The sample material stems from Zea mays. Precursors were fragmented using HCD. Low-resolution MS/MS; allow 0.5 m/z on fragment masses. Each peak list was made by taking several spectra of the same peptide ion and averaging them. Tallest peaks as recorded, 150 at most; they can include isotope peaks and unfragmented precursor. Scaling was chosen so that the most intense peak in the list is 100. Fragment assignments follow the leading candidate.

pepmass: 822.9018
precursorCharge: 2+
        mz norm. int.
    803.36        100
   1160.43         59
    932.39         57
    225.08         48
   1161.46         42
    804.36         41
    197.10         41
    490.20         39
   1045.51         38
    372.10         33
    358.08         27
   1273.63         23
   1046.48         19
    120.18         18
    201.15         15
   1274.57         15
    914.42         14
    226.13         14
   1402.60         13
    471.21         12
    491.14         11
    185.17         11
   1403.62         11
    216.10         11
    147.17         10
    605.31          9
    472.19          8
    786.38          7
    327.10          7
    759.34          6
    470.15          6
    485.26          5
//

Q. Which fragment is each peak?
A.
- b2-H2O, 225.08
- b3, 372.10
- b8²⁺, 470.15
- b4, 485.26
- y4, 490.20
- y4+i, 491.14
- y5, 605.31
- y7-NH3, 786.38
- y7, 803.36
- y7+i, 804.36
- y8-H2O, 914.42
- y8, 932.39
- y9, 1045.51
- y9+i, 1046.48
- y10, 1160.43
- y10+i, 1161.46
- y11, 1273.63
- y11+i, 1274.57
- y12, 1402.60
- y12+i, 1403.62

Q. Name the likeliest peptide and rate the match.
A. EIEIDIEPTDSIDR
Estimated probability: 0.99
Alternatives: none found

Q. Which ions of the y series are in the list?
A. y4, y5, y7, y8, y9, y10, y11 and y12.

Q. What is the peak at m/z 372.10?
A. The annotation at m/z 372.10 is b3, which stands for the first 3 residues (EIE), charge 1+.